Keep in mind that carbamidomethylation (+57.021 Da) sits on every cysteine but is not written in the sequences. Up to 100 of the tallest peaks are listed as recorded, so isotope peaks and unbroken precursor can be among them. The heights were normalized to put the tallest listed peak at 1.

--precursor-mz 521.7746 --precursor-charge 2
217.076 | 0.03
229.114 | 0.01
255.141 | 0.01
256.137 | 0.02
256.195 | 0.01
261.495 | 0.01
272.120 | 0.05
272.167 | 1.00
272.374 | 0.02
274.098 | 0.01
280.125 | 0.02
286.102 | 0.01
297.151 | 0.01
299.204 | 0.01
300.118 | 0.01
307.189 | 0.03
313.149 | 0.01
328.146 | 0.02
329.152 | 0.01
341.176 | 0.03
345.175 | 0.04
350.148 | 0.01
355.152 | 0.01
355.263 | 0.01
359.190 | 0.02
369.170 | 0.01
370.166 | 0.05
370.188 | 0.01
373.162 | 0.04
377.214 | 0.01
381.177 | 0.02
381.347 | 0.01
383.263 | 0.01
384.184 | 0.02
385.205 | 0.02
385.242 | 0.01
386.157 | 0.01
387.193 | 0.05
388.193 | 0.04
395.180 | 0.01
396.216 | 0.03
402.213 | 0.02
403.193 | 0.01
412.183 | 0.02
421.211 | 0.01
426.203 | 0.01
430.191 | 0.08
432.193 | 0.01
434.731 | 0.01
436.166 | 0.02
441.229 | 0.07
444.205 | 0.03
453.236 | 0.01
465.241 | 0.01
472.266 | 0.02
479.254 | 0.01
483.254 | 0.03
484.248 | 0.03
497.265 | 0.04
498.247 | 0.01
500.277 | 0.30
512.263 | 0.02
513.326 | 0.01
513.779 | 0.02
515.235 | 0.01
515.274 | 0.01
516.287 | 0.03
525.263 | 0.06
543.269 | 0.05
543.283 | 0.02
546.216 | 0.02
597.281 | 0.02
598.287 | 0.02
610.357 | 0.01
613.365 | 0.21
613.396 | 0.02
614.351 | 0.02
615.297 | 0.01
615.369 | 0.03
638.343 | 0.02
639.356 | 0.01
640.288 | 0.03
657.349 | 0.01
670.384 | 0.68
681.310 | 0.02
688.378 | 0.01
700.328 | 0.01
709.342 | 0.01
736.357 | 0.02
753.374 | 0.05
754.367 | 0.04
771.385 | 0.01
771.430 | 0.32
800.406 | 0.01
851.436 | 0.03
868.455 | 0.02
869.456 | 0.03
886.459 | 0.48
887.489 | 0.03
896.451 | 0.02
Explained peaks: 272.17 -> y2 +PR, 387.19 -> y3 +D, 500.28 -> y4 +L, 613.37 -> y5 +I, 307.19 -> y5²⁺, 670.38 -> y6 +G, 771.43 -> y7 +T, 886.46 -> y8 +D, 272.12 -> b3 +GVD, 373.16 -> b4 +T, 430.19 -> b5 +G, 543.28 -> b6 +I, 771.39 -> b8 +LD, 868.46 -> b9 +P, 255.14 -> y2-NH3, 370.17 -> y3-NH3, 483.25 -> y4-NH3, 377.21 -> y7-H2O²⁺, 434.73 -> y8-H2O²⁺, 355.15 -> b4-H2O, 412.18 -> b5-H2O, 525.26 -> b6-H2O, 638.34 -> b7-H2O, 753.37 -> b8-H2O, 345.18 -> a4, 385.24 -> internal TGIL
Potential peptides:
1. GVDTGILDPR (99%)
Calculated monoisotopic mass: 1041.5455 Da
Specificity: one end was not made by the enzyme
Order not fixed by the main ion series: G1-V2

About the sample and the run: The protease used was trypsin.